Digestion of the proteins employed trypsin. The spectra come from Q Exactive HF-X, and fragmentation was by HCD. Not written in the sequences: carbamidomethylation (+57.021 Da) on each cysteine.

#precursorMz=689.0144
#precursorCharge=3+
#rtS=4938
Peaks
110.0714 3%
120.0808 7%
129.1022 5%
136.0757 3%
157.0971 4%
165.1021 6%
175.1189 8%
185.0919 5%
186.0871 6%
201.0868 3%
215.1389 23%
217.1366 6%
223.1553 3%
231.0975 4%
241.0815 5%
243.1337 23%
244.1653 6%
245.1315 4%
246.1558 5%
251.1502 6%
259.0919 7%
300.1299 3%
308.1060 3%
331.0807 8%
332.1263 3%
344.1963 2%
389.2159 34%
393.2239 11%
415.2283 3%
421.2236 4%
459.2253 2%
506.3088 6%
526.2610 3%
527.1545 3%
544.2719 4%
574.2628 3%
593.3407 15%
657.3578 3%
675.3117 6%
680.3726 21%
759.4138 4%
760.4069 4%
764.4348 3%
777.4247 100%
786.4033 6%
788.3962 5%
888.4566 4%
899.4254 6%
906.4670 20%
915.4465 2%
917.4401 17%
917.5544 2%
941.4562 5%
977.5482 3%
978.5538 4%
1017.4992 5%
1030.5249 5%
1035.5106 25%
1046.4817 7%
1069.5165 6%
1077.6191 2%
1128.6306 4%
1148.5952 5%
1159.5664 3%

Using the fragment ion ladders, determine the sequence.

Precursor m/z 689.0144 at 3+ works out to 2064.021 Da neutral mass.

Reading from the C-terminal end, the y series starts at water plus a proton (19.018):
y1 175.1189: +156.1011 = R
y2 246.1558: +71.0369 = A
y3 393.2239: +147.0681 = F
y4 506.3088: +113.0849 = L/I
y5 593.3407: +87.0319 = S
y6 680.3726: +87.0319 = S
y7 777.4247: +97.0521 = P
y8 906.4670: +129.0423 = E
y9 1035.5106: +129.0436 = E
y10 1148.5952: +113.0846 = L/I
Step from the last y ion to MH+: 916.43 = a gap of unknown composition

b ions in order from the N-terminus, measured from a proton (1.007):
b2 243.1337: +242.1264 = a gap that fits E + L/I, or K + N (order open)
b(n) 657.3578: +414.2241 = a gap of unknown composition
b(n) 786.4033: +129.0455 = E
b(n) 917.4401: +131.0368 = M
b(n) 1030.5249: +113.0848 = L/I
b(n) 1159.5664: +129.0415 = E

Result: <242.1264><414.2241>EMLEEPSSLFAR, incomplete where a mass is shown. L = Leu or Ile.

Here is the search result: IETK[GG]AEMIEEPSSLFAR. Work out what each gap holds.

242.1264 Da is IE, whose residues add up to 242.127.
414.2241 Da is TK[GG]A, whose residues add up to 414.223.
Total: 2064.020 Da calculated, 2064.021 Da from the precursor.

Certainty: 99%
Peak labels: Imm-F (120.0808) | PS-CO internal (157.0971) | y1 (175.1189) | PS internal (185.0919) | AE internal (201.0868) | a2 (215.1389) | MI-CO internal (217.1366) | ET internal (231.0975) | EE-H2O internal (241.0815) | b2 (243.1337) | MI internal (245.1315) | y2 (246.1558) | EE internal (259.0919) | AEM internal (332.1263) | y7^2+ (389.2159) | y3 (393.2239) | TK[GG]A internal (415.2283) | b7^2+ (459.2253) | y4 (506.3088) | ETK[GG]A internal (544.2719) | K[GG]AEM internal (574.2628) | y5 (593.3407) | b5 (657.3578) | y6 (680.3726) | y7-H2O (759.4138) | y7 (777.4247) | b6 (786.4033) | y8-H2O (888.4566) | b7-H2O (899.4254) | y8 (906.4670) | b7 (917.4401) | y9-H2O (1017.4992) | b8 (1030.5249) | y9 (1035.5106) | y10 (1148.5952) | b9 (1159.5664)